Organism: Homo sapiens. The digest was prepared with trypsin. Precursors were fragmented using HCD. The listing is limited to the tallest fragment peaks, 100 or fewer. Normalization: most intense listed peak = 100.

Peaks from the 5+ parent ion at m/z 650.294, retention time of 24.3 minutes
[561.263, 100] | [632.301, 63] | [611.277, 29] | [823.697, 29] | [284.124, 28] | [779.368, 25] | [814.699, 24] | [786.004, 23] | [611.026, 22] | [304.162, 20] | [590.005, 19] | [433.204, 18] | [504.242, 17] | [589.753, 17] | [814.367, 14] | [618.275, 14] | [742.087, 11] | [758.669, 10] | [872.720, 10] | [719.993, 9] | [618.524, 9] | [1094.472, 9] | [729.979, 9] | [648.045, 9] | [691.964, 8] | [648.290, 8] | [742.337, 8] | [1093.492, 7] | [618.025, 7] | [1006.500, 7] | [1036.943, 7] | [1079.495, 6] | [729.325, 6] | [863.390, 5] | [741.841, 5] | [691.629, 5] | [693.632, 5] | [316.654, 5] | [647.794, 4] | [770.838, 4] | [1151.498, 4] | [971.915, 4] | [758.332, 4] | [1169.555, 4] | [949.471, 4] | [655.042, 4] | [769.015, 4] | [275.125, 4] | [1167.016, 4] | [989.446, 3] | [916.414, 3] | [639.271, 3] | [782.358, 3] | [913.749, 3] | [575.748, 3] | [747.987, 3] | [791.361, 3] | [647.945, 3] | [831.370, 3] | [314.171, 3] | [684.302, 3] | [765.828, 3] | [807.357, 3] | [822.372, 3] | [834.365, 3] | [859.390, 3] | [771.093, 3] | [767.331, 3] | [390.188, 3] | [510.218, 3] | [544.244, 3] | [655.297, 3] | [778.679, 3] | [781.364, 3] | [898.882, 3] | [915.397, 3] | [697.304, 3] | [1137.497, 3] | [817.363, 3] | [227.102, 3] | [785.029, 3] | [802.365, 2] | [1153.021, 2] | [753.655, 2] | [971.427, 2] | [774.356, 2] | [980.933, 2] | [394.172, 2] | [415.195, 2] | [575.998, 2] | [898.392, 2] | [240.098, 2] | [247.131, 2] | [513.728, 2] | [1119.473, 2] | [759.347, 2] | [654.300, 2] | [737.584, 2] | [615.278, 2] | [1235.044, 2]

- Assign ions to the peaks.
  304.162,y2
433.204,y3
504.242,y4
561.263,y5
632.301,y6
316.654,y6++
779.368,y7
390.188,y7++
949.471,y9
1006.500,y10
1169.555,y11
785.029,y20+++
284.124,b3
510.218,b5
639.271,b6
767.331,b7
1119.473,b10
697.304,b12++
765.828,b13++
834.365,b14++
971.427,b16++
647.945,b16+++
693.632,b17+++
747.987,b18+++
786.004,b20+++
1235.044,b21++
823.697,b21+++
872.720,b22+++
915.397,b24+++
415.195,y3-H2O
544.244,y5-NH3
615.278,y6-NH3
782.358,y14-NH3++
227.102,internal-PE
247.131,internal-HH-CO
275.125,internal-HH

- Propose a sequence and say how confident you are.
  PADPEEQQSHHHHHHHHYGGLFAGAEER (0.99)

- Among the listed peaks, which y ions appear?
  y2, y3, y4, y5, y6, y7, y9, y10, y11 and y20.